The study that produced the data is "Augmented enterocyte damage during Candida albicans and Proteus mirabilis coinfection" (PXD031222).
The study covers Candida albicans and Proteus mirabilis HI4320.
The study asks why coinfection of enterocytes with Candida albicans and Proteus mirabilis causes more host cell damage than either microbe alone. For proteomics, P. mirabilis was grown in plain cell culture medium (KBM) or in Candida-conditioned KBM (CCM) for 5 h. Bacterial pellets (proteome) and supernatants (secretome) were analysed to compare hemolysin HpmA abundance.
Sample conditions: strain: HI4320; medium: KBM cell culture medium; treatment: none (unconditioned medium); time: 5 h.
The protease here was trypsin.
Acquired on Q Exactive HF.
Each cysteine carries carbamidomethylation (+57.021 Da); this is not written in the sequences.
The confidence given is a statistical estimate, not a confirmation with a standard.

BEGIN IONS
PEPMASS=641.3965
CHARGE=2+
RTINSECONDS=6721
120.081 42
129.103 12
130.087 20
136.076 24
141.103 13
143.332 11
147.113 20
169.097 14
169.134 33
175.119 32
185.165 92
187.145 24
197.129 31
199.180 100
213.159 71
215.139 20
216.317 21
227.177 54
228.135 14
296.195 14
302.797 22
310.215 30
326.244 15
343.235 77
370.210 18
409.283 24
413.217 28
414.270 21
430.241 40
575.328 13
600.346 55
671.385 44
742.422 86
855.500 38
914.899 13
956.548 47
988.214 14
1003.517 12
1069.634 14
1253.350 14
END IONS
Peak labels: 141.10 is internal-PA-CO; 169.10 is internal-PA; 175.12 is y1; 185.17 is a2; 187.15 is internal-LT-CO; 197.13 is internal-LT-H2O; 213.16 is b2; 215.14 is internal-LT; 326.24 is b3; 409.28 is b4-H2O; 413.22 is y4-NH3; 430.24 is y4; 600.35 is y6; 671.39 is y7; 742.42 is y8; 855.50 is y9; 956.55 is y10; 1069.63 is y11
Suggested sequence: LVLTIAAGIPASR, firm, 99%
Modifications: none
Precursor error: -2.5 ppm
Explained intensity: 53%
Backbone bonds with an ion: 8 of 12
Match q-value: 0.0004
From protein: Pyrroline-5-carboxylate reductase (proC, B4EUR7)
Residues: 92-104
Precursor neutral mass: 1280.778 Da